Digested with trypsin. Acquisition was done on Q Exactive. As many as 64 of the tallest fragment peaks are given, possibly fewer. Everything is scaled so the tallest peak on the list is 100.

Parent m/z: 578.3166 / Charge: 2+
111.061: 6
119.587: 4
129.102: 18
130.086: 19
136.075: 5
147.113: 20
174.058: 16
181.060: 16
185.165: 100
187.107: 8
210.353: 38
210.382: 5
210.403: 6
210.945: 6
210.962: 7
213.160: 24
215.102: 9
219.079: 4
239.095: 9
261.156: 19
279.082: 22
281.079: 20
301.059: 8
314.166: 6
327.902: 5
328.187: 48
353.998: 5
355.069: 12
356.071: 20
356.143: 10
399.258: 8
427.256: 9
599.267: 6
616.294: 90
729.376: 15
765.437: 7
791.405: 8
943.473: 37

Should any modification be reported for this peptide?
No modifications to list.

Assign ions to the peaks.
129.102 -> y1-H2O+, 130.086 -> y1-NH3+, 147.113 -> y1+, 185.165 -> a2+, 187.107 -> internal VD-CO, 213.160 -> b2+, 215.102 -> internal VD, 261.156 -> y2+, 328.187 -> b3+, 356.143 -> internal PEE, 399.258 -> a4+, 427.256 -> b4+, 599.267 -> y5-NH3+, 616.294 -> y5+, 729.376 -> y6+, 943.473 -> y8+

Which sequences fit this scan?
{"LVDVLPEENK": "firm"}

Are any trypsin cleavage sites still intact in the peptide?
There are none.